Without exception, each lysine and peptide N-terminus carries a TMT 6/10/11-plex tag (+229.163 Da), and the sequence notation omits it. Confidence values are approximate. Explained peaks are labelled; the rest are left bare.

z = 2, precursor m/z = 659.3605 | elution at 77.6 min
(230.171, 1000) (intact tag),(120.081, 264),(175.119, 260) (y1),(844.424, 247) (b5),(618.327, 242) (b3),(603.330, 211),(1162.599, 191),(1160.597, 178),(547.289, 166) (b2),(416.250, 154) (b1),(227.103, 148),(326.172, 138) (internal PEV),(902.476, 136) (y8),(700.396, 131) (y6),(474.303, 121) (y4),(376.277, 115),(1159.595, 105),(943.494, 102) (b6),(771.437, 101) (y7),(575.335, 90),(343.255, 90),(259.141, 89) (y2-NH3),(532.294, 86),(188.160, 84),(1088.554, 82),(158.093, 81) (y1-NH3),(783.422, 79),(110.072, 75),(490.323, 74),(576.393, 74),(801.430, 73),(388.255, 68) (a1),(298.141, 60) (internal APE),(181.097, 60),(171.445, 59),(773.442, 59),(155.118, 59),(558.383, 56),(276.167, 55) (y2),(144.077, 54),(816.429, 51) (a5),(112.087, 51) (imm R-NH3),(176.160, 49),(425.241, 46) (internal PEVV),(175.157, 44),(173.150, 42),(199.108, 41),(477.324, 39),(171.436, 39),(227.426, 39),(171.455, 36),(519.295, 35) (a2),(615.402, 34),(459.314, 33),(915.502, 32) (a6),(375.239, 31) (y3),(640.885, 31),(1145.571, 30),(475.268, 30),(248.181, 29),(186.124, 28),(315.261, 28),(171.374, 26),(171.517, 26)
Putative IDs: {"WMAPEVVTR": 0.99}
Calculated mass: 1316.7114 Da
Error: -3.7 ppm
Cleavages seen: 7 of 8
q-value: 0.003
Cleavage: one end was not made by the enzyme

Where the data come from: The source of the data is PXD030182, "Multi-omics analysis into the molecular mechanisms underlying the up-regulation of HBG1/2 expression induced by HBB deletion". Sample source (organism): Homo sapiens. The study asks how homozygous knockout of HBB in the human erythroid progenitor cell line HUDEP2 leads to up-regulation of HBG1/2 (fetal globin). Wild-type and HBB-knockout cells (three biological replicates each) were compared by ATAC-seq, RNA-seq, TMT-labelled proteomics and TiO2-enriched phosphoproteomics. The sample: strain: HUDEP2; material: cells; mixed conditions: wild type and HBB knockout. The sample was digested using trypsin. Acquisition: HCD on LTQ Orbitrap.